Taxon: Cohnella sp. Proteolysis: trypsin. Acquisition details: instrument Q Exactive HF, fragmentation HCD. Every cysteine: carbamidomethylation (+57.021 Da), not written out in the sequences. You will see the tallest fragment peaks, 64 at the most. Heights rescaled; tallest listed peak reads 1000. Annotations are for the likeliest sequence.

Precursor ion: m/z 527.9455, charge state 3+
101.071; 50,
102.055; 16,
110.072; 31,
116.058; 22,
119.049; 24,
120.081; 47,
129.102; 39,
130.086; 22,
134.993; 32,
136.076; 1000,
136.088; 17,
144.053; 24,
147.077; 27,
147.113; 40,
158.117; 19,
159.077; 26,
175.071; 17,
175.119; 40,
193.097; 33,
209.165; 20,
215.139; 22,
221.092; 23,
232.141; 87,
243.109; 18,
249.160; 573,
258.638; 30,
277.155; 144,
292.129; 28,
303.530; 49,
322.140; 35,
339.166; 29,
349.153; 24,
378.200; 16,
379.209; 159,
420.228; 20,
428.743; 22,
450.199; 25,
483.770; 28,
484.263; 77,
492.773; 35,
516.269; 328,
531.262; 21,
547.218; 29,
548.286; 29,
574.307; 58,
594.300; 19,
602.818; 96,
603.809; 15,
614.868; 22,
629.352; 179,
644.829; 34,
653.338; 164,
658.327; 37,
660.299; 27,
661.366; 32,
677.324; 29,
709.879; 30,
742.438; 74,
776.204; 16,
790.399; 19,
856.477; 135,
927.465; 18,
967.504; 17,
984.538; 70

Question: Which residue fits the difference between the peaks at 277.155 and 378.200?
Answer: Gap: 101.045 | Match: threonine (T) | Residue mass: 101.048

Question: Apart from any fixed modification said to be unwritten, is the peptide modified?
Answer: None to report.

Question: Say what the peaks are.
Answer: 175.119 -> y1 | 232.141 -> y2 | 379.209 -> y3 | 516.269 -> y4 | 258.638 -> y4++ | 629.352 -> y5 | 742.438 -> y6 | 856.477 -> y7 | 428.743 -> y7++ | 984.538 -> y8 | 492.773 -> y8++ | 574.307 -> y9++ | 602.818 -> y10++ | 653.338 -> y11++ | 709.879 -> y12++ | 277.155 -> b2 | 378.200 -> b3 | 420.228 -> y7-NH3++ | 967.504 -> y8-NH3 | 484.263 -> y8-NH3++ | 594.300 -> y10-NH3++ | 644.829 -> y11-NH3++ | 249.160 -> a2 | 159.077 -> internal TG | 193.097 -> internal GY-CO | 215.139 -> internal LT | 221.092 -> internal GY | 243.109 -> internal QN | 292.129 -> internal YQ | 322.140 -> internal TGY | 349.153 -> internal GYQ | 450.199 -> internal TGYQ | 101.071 -> imm Q | 110.072 -> imm H | 120.081 -> imm F | 136.076 -> imm Y

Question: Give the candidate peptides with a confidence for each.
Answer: {"YLTGYQNLIHFGR": "confident, 99%"}

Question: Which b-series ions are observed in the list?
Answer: b2 and b3.

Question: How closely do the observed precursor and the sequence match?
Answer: The error is +3.0 ppm, given a calculated m/z of 527.9439.